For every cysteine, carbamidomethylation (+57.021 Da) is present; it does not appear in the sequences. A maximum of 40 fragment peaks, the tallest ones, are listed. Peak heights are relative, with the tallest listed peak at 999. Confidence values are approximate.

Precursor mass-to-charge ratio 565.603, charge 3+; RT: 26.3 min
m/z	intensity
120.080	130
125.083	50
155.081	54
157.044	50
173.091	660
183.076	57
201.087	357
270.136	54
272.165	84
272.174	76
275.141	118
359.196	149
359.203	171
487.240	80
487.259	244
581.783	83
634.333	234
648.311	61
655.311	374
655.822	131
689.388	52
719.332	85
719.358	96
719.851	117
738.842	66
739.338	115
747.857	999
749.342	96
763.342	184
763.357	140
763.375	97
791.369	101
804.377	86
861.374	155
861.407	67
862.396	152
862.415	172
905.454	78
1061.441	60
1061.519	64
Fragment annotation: Imm-F = 120.080 | a2 = 173.091 | b2-18 = 183.076 | b2 = 201.087 | y2 = 272.174 | y3 = 359.203 | y4 = 487.259 | y9^2 = 581.783 | y5 = 634.333 | y10^2 = 655.311 | y10^2 isotope = 655.822 | y11^2 = 719.358 | y11^2 isotope = 719.851 | y12-18^2 = 738.842 | y12-17^2 = 739.338 | y12^2 = 747.857 | y6 = 749.342 | y13^2 = 791.369 | y7-17 = 861.374 | b9 = 1061.441
Sequence: (+26.02)-SSGQFRQEDFQSPR
Confidence in the match: 0.65
Other candidates: other (confidence 0.35)

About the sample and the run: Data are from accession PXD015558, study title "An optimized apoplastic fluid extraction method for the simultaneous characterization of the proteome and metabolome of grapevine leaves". Source species: Vitis vinifera. The study optimises a vacuum-infiltration-centrifugation method to extract apoplastic fluid from grapevine leaves for simultaneous proteome and metabolome profiling. Two cultivars, Trincadeira and Regent, were sampled from clonal plants. Proteins were fractionated by 1D gel and digested in-gel. Apoplastic fluid from vacuum-infiltrated leaves; proteins precipitated with ammonium acetate in methanol, separated by 1D gel into two fractions, in-gel trypsin digestion; nanoLC425 Eksigent coupled to a TripleTOF 6600, search against NCBI Vitis vinifera. Conditions of this sample: material: leaf apoplastic fluid; extract: apoplastic proteins, methanol/ammonium acetate precipitated, in-gel trypsin digest. Enzymatic digestion was performed using trypsin. Measurements were performed with TripleTOF 6600 as the instrument.